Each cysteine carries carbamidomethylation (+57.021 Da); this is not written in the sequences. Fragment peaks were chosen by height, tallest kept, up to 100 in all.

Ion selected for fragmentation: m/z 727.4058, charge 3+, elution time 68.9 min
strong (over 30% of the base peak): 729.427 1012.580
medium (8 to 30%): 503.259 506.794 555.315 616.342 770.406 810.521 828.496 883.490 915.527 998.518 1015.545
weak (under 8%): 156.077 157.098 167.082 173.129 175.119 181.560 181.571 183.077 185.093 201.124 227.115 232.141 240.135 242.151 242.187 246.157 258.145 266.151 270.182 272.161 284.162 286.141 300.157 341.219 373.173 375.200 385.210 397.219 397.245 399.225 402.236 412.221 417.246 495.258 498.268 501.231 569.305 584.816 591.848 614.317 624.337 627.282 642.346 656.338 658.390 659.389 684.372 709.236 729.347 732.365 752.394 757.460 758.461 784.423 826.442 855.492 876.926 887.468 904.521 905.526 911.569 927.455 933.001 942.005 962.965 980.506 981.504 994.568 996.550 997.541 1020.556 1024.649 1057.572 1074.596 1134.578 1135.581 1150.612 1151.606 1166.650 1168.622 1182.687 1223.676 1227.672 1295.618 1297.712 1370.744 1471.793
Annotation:
* 1012.580 = y9
* 729.427 = y6
* 616.342 = y5
* 915.527 = y8
* 998.518 = b8
* 828.496 = y7
* 555.315 = b4
* 503.259 = y4
* 506.794 = y9^2
* 770.406 = b6
* 883.490 = b7
* 242.187 = a2
* 266.151 = int(PSV-H2O)
* 175.119 = y1
* 286.141 = int(DK[Acetyl])
* 1168.622 = b9
* 642.346 = b5
* 246.157 = y2
* 270.182 = b2
* 996.550 = y17-H2O^2
* 185.093 = int(PS)
* 284.162 = int(PSV)
* 1297.712 = y11
* 385.210 = b3
* 994.568 = y9-H2O
* 752.394 = b6-H2O
* 167.082 = int(PS-H2O)
* 1182.687 = y10
* 624.337 = b5-H2O
* 399.225 = int(LDK[Acetyl])
* 375.200 = y3
* 240.135 = int(K[Acetyl]S-H2O)
* 591.848 = y10^2
* 397.245 = int(PSVL)
* 157.098 = int(PS-CO)
* 258.145 = int(K[Acetyl]S)
* 501.231 = int(DK[Acetyl]SQ)
* 1151.606 = b9-NH3
* 584.816 = b9^2
* 1150.612 = b9-H2O
* 242.151 = int(QL)
* 980.506 = b8-H2O
* 855.492 = a7
* 373.173 = int(DK[Acetyl]S)
Proposed sequence: K[Acetyl]VDK[Acetyl]SQLDK[Acetyl]PSVLLQEAR
Probability correct: 80%

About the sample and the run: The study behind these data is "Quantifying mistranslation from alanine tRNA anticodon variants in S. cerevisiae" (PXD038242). The sample under study is from Saccharomyces cerevisiae. The sample: material: cells; medium: medium lacking leucine and uracil. Cleaved with trypsin. Spectra were acquired by HCD fragmentation; the instrument was Orbitrap Eclipse.